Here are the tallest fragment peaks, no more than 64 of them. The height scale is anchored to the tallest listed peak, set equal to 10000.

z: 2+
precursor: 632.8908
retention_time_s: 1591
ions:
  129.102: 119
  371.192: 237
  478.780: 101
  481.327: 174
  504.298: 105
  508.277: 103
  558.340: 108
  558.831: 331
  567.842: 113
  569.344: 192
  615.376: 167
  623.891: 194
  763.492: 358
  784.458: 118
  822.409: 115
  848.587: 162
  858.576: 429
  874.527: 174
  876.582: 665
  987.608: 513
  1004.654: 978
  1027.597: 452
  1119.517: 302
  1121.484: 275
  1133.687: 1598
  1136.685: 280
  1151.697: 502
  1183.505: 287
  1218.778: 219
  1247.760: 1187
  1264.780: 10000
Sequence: KPRVPGKLQEL, probability 99%
Elemental formula: C57H101N17O15; Mass error: +0.6 ppm; Matched intensity: 79%; Cleavages seen: 6 of 10; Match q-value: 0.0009; Species: Homo sapiens; Neutral mass: 1263.767 Da
Ion assignments:
* 1264.780 = precursor
* 1133.687 = b_10
* 1004.654 = b_9
* 876.582 = b_8
* 987.608 = b_9-NH3
* 858.576 = b_8-H2O
* 763.492 = b_7
* 558.831 = b_10-NH3 2+
* 1136.685 = y_10
* 371.192 = y_3-H2O
* 623.891 = precursor-H2O 2+
* 481.327 = b_4
* 848.587 = a_8
* 784.458 = y_7
* 558.340 = b_10-H2O 2+

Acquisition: Organism of origin: Homo sapiens. Experimental condition: strain: C1R.B*07:02; material: B-lymphoblastoid cells; genotype: transfected with HLA-B*07:02; treatment: uninfected; extract: HLA class I peptides immunopurified with W6/32 antibody; fraction: pool 4. These are peptides measured without any protease digest. Recorded on Q Exactive.